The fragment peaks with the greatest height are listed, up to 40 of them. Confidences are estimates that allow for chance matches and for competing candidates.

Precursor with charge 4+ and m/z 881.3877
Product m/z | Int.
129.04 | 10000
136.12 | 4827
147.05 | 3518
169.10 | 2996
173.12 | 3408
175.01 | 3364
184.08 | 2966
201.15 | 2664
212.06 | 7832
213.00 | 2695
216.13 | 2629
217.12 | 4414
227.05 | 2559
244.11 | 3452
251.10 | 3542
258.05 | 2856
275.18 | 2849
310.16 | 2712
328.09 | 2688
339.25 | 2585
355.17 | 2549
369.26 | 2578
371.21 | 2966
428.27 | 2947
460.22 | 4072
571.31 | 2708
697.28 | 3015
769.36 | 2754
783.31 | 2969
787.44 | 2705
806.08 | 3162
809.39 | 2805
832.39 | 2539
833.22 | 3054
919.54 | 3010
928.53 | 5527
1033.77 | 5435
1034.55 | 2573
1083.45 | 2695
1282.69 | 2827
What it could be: no reliable match
Observed mass: 3521.522 Da

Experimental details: Biological source: Mus musculus. Measurements were performed with Orbitrap Fusion Lumos as the instrument. Fragments were measured at unit resolution, so match them within 0.5 m/z.